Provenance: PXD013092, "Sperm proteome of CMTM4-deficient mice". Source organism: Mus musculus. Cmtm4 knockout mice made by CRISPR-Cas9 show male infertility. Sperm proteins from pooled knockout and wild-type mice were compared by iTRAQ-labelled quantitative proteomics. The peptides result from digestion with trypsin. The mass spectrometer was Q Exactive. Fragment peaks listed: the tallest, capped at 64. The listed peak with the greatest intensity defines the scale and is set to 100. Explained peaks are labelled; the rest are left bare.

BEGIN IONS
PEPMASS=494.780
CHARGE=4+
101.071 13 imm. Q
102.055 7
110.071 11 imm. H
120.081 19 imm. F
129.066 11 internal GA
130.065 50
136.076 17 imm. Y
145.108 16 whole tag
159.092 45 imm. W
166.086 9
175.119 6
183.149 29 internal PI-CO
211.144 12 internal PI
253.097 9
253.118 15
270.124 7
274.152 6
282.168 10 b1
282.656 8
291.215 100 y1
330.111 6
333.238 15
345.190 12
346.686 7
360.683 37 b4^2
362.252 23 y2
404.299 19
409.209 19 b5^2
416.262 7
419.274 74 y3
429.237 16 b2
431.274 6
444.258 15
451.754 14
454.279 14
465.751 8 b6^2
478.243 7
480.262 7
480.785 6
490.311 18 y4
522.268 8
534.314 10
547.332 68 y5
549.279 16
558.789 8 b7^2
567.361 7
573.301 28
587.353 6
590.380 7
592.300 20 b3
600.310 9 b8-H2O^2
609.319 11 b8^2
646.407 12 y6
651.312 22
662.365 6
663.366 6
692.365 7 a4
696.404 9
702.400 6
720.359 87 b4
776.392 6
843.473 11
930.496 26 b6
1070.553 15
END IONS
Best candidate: [iTRAQ4plex]-HFYQPIWTLVGAGAK[iTRAQ4plex]
Match confidence: confident
Alternative assignments: -
Intensity explained: 64%
Residues whose order the peaks leave open: none